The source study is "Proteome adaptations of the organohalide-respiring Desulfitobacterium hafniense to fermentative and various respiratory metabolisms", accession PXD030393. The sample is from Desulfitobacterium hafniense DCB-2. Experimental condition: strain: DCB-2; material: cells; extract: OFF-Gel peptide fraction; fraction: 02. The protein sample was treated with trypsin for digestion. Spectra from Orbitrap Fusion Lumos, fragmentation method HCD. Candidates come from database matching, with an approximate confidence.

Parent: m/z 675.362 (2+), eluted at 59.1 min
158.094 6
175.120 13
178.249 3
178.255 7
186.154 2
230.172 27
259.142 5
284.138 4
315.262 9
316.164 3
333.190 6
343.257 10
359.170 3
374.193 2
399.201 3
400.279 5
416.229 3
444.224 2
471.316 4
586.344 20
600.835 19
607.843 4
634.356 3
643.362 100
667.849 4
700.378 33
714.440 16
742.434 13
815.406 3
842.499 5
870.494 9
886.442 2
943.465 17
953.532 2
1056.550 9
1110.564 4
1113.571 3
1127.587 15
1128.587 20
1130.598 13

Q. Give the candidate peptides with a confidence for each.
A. [+229.1629]-LGADGVQM[+15.9949]GTR
Confidence: very strong
Next best: none

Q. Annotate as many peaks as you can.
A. 175.12 -> y1; 333.19 -> y3; 343.26 -> b1; 400.28 -> b2; 471.32 -> b3; 586.34 -> b4; 643.36 -> b5; 742.43 -> b6; 870.49 -> b7; 158.09 -> y1-17; 259.14 -> y2-17; 316.16 -> y3-17; 416.23 -> y4-64; 700.38 -> y7-64; 815.41 -> y8-64; 886.44 -> y9-64; 943.47 -> y10-64; 953.53 -> b8-64; 1056.55 -> b9-18; 315.26 -> a1; 714.44 -> a6; 842.50 -> a7; 230.17 -> intact tag

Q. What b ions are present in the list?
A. b1, b2, b3, b4, b5, b6 and b7.

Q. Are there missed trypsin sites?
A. No missed cleavages.